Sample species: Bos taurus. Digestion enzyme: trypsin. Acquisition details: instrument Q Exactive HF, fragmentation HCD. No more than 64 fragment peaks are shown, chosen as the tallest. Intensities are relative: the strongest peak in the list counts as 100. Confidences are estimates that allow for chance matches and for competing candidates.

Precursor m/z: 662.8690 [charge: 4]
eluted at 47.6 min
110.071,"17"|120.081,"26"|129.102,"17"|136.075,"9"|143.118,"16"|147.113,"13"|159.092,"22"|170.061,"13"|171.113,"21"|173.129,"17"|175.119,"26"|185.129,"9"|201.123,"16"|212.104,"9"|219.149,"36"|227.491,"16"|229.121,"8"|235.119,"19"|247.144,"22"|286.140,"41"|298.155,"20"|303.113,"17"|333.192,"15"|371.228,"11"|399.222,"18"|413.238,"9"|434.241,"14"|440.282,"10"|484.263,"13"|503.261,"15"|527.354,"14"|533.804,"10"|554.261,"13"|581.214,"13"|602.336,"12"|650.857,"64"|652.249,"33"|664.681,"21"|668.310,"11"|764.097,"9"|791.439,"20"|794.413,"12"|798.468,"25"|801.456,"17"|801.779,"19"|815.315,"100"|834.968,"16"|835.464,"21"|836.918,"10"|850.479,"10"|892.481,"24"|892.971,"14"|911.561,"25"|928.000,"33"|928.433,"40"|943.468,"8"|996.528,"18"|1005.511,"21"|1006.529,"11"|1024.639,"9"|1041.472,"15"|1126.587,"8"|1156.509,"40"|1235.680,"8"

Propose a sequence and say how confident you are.
* VFLALLHADSPAIPHVPARPELER	99%

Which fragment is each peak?
175.119: y1, 484.263: y8^2+, 533.804: y9^2+, 602.336: y10^2+, 650.857: y11^2+, 434.241: y11^3+, 791.439: y14^2+, 834.968: y15^2+, 892.481: y16^2+, 928.000: y17^2+, 996.528: y18^2+, 664.681: y18^3+, 801.456: y22^3+, 850.479: y23^3+, 247.144: b2, 1235.680: b12, 219.149: a2, 110.071: immonium H, 120.081: immonium F, 835.464: y15^2+ M+1

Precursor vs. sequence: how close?
The calculated value is m/z 662.8722, and the resulting error is -4.9 ppm.

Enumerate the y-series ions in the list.
y1, y8, y9, y10, y11, y14, y15, y16, y17, y18, y22 and y23.

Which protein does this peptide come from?
Tubulin-specific chaperone D (TBCD, Q28205), residues 932 to 955.

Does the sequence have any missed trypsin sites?
None.